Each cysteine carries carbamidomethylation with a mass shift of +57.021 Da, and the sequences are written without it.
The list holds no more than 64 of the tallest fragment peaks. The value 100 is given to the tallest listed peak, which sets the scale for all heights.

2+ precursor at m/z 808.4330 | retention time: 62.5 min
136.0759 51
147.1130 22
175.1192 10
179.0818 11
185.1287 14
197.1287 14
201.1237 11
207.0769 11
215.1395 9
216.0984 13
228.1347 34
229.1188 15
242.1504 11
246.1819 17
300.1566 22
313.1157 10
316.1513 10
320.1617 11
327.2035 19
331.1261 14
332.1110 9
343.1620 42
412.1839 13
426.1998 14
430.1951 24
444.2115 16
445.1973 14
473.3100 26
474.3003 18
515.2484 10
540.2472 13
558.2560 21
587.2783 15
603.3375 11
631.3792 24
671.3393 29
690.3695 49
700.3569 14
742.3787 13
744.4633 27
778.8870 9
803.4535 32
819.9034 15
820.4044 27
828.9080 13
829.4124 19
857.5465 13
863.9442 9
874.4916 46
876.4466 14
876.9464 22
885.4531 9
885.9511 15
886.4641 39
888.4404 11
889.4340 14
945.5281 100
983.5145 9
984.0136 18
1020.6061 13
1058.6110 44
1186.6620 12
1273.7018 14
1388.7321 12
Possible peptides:
* (carb)-ALDSQIAALSEDIVK (prob. 0.90)
Mods: carbamylation on the N-terminus; Monoisotopic mass: 1614.8465 Da; Error: +3.1 ppm; Intensity explained: 54%; Cleavages seen: 11 of 14; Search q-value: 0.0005; Residues the ladder does not order: A1-L2, E11-I13
Explained peaks: [(147.1130, "y1 +K"), (246.1819, "y2 +V"), (603.3375, "y5 +EDI"), (690.3695, "y6 +S"), (803.4535, "y7 +L"), (874.4916, "y8 +A"), (945.5281, "y9 +A"), (1058.6110, "y10 +I"), (1186.6620, "y11 +Q"), (1273.7018, "y12 +S"), (1388.7321, "y13 +D"), (228.1347, "b2 +(carb)-AL"), (343.1620, "b3 +D"), (430.1951, "b4 +S"), (558.2560, "b5 +Q"), (671.3393, "b6 +I"), (742.3787, "b7 +A"), (412.1839, "b4-H2O"), (540.2472, "b5-H2O"), (185.1287, "internal IA"), (201.1237, "internal LS"), (216.0984, "internal SQ"), (229.1188, "internal LD"), (242.1504, "internal QI"), (313.1157, "internal DSQ-H2O"), (316.1513, "internal LDS"), (331.1261, "internal DSQ"), (332.1110, "internal SED"), (444.2115, "internal LDSQ"), (445.1973, "internal LSED")]

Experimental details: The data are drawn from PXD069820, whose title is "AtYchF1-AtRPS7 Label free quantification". The sample material stems from Arabidopsis thaliana. The sample: material: whole seedlings; time: 11 days old. Digestion enzyme: trypsin. Peptides were fragmented with HCD and the spectra were recorded on Orbitrap Fusion Lumos.